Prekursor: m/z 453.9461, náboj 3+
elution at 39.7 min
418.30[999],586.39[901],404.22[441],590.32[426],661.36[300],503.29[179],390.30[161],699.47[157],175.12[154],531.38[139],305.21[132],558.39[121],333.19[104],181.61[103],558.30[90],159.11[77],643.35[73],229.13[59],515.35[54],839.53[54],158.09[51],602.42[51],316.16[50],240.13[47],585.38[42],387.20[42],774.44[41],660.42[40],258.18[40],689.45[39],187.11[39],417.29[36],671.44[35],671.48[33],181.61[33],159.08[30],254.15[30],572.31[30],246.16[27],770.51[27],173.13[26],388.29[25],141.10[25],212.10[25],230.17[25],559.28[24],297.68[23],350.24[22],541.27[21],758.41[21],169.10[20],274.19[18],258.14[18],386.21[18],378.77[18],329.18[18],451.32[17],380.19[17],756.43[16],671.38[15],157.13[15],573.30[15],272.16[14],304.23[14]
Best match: [TMTpro]-LPALASVASAR
Estimated confidence: firm
PTMs: a TMTpro tag on the N-terminus
Molecular formula: C54[13C]7H107N15[15N]2O17
Calculated monoisotopic mass: 1358.8206 Da
Matched intensity: 84%
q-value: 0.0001
Organism: Homo sapiens
Measured neutral mass: 1358.816 Da
Order not shown by the fragments: none
Explained peaks: y1 = 175.12 | y2 = 246.16 | y3 = 333.19 | y4 = 404.22 | y5 = 503.29 | y6 = 590.32 | y7 = 661.36 | y8 = 774.44 | b1 = 418.30 | b2 = 515.35 | b3 = 586.39 | b4 = 699.47 | b5 = 770.51 | y1-NH3 = 158.09 | y2-NH3 = 229.13 | y3-NH3 = 316.16 | y4-H2O = 386.21 | y4-NH3 = 387.20 | y6-H2O = 572.31 | y6-NH3 = 573.30 | y7-H2O = 643.35 | y8-H2O = 756.43 | b6-H2O = 839.53 | a1 = 390.30 | a3 = 558.39 | a4 = 671.48 | int PA-CO = 141.10 | int AS = 159.08 | int SV-CO = 159.11 | int PA = 169.10 | int SV = 187.11 | int ASV-H2O = 240.13 | int LAS-H2O = 254.15 | int ASV = 258.14 | int LAS = 272.16 | int ASVA = 329.18 | tag ion = 305.21

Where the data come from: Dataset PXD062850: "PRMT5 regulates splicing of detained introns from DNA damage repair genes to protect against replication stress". Taxon: Homo sapiens. The study asks why Merkel cell carcinoma cells are sensitive to PRMT5 inhibition. Cells were treated with a PRMT5 inhibitor for 4, 8 or 12 days and profiled by multiplexed TMT proteomics, alongside CRISPR screening and transcriptome analysis of detained intron splicing. The sample: material: Merkel cell carcinoma cells. For digestion, trypsin was used. MS2 spectra: HCD, acquired on Orbitrap Eclipse.